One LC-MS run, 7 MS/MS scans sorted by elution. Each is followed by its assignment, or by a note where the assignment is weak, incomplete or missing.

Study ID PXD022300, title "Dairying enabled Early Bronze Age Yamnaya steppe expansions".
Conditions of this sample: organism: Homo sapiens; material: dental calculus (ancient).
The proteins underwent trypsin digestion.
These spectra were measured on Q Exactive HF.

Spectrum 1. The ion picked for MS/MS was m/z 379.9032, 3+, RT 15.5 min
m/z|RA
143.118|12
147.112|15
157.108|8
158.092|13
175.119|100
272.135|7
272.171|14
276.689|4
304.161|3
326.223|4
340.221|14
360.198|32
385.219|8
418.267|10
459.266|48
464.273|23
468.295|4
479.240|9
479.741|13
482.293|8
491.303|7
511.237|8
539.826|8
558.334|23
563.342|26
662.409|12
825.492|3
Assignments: 175.119 = y1+; 459.266 = y4+; 360.198 = y3+; 563.342 = b5-NH3+; 464.273 = b4-NH3+; 558.334 = y5+; 340.221 = b6++; 158.092 = y1-NH3+; 662.409 = b6-NH3+; 418.267 = b8++; 157.108 = b2++; 482.293 = b9++; 491.303 = y9++; 825.492 = y8+
Peptide call: RRPAVVVGQR, very high, 99%

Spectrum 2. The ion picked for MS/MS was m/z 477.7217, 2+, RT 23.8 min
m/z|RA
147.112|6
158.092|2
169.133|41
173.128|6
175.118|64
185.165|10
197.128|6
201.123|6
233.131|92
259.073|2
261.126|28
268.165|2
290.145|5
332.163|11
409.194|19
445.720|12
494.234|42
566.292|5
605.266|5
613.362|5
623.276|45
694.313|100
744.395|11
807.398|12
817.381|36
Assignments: 694.313 = y6+; 233.131 = a2+; 175.118 = y1+; 623.276 = y5+; 494.234 = y4+; 261.126 = b2+; 445.720 = parent-CH4SO++; 807.398 = y7+; 332.163 = b3+; 197.128 = b2-CH4SO+; 605.266 = y5-H2O+; 290.145 = y2+; 268.165 = b3-CH4SO+; 158.092 = y1-NH3+
Peptide call: M[+15.9949]LAEGFDR, high, 90%

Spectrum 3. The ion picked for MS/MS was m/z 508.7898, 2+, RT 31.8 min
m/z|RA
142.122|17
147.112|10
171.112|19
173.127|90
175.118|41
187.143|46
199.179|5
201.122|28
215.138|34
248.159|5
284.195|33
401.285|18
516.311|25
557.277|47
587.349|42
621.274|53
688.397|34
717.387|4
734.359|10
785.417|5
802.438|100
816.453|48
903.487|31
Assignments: 802.438 = y7+; 187.143 = a2+; 587.349 = y5+; 175.118 = y1+; 215.138 = b2+; 688.397 = y6+; 903.487 = y8+; 516.311 = y4+; 401.285 = y3+; 785.417 = y7-NH3+
Peptide call: LTNTADLIR, very high, 99%

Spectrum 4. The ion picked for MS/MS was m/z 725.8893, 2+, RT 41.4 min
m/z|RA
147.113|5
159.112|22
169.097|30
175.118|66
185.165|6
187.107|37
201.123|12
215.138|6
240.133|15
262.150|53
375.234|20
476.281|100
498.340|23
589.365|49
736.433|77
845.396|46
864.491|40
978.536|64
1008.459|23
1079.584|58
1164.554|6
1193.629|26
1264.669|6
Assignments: 476.281 = y4+; 736.433 = y6+; 175.118 = y1+; 978.536 = y8+; 1079.584 = y9+; 262.150 = y2+; 589.365 = y5+; 864.491 = y7+; 187.107 = b2+; 169.097 = b2-H2O+; 1193.629 = y10+; 159.112 = a2+; 375.234 = y3+; 240.133 = b3-H2O+; 201.123 = int. IS; 215.138 = int. IT; 1264.669 = y11+
Peptide call: VSANTNQFITISR, very high, 99%

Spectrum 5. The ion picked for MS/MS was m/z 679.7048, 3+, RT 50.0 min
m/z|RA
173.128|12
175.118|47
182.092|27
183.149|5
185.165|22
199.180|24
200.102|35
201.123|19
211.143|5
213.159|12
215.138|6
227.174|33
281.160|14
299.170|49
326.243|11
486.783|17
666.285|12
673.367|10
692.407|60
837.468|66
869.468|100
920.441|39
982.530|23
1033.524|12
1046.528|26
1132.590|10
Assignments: no ion series assigned
Peptide call: none found

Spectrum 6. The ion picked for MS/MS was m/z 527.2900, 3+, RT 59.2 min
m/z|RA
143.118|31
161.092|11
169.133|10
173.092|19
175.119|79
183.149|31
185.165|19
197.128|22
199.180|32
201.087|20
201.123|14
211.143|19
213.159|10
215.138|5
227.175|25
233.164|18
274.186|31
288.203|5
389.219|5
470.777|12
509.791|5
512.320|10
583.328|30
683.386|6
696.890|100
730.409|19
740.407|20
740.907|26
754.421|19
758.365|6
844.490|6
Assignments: no ion series assigned
Peptide call: no reliable match

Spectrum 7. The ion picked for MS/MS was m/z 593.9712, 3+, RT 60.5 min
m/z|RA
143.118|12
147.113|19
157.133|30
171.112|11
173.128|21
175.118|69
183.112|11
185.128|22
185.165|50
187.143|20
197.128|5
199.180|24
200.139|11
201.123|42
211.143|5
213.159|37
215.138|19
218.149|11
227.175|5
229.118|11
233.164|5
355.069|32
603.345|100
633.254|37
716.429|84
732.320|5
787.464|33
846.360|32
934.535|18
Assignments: 603.345 = y6+; 716.429 = y7+; 201.123 = y2-NH3+; 633.254 = b6+; 787.464 = y8+; 846.360 = b8+; 157.133 = int. AL-CO; 185.128 = int. AL; 147.113 = y1+; 934.535 = y9+; 143.118 = int. AV-CO; 171.112 = int. AV; 218.149 = y2+; 200.139 = y2-H2O+; 183.112 = b2-CH4SO+; 732.320 = b7+
Peptide call: VM[+15.9949]AEDAVNFALGQSLAK, very high, 99%